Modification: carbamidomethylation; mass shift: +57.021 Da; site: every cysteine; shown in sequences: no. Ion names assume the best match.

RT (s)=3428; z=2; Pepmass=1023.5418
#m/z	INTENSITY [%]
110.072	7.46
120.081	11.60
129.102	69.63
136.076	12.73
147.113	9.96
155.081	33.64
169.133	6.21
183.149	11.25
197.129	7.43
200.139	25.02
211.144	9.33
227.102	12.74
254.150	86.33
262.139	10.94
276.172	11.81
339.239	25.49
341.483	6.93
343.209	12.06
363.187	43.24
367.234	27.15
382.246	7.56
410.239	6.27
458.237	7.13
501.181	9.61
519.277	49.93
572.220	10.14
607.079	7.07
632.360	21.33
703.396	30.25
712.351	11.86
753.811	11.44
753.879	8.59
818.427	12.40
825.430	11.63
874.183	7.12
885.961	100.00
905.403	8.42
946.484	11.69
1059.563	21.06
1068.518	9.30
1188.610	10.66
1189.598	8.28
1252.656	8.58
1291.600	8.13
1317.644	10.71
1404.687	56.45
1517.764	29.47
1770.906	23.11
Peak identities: 120.081 imm F; 129.102 y1-H2O; 147.113 y1; 155.081 internal-PG; 254.150 internal-PGV; 262.139 y2; 276.172 b2; 363.187 y3; 367.234 internal-PGVI; 382.246 internal-KPGV; 519.277 y5; 632.360 y6; 703.396 y7; 818.427 y8; 885.961 y17^2+; 946.484 y9; 1059.563 y10; 1188.610 y11; 1317.644 y12; 1404.687 y13; 1517.764 y14; 1770.906 y17
Possible peptides:
#1 FKPGVISEELQDALGVTDK (confidence 99%)
Elemental formula: C91H148N22O31
Monoisotopic mass: 2045.0681 Da
Precursor error: +0.5 ppm
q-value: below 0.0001

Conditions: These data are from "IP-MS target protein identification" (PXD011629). Recorded for this sample: material: SDS-PAGE gel band of immunoprecipitate; treatment: immunoprecipitation with monoclonal antibody; extract: antibody pull-down, in-gel digest. Protease: trypsin. Fragmentation | HCD.